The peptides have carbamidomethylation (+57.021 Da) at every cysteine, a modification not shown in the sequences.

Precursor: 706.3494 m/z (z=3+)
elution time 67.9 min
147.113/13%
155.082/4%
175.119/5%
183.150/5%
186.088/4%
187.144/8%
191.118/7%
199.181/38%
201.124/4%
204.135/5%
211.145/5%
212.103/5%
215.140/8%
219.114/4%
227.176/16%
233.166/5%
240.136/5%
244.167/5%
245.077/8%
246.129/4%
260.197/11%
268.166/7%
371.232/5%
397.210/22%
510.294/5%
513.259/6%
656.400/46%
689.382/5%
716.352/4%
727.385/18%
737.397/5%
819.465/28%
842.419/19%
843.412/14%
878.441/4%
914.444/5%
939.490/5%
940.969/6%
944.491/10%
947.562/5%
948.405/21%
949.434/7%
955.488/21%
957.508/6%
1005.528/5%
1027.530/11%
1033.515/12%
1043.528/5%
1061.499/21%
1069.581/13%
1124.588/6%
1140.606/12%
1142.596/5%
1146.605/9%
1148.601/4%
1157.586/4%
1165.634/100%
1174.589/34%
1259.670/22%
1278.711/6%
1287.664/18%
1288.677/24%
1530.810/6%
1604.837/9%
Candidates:
1. GTIDEYCLPIIDTINSHR 90%
Molecular formula: C91H145N25O31S
Error: +0.2 ppm
Intensity explained: 25%
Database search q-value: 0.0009
Source protein: tRNA wybutosine-synthesizing protein 3 (CAALFM_CR03160WA, Q59UF6)
Location: 30-47
Neutral mass: 2116.026 Da
Ions assigned:
  1165.634 y10
  955.488 y8
  842.419 y7
  727.385 y6
  1278.711 y11
  513.259 y4
  914.444 y15-H2O++
  244.167 a3
  175.119 y1
  1148.601 y10-NH3

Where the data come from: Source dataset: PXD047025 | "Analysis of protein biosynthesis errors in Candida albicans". The sample was sourced from Candida albicans. The digest was prepared with trypsin. Data were collected on Q Exactive.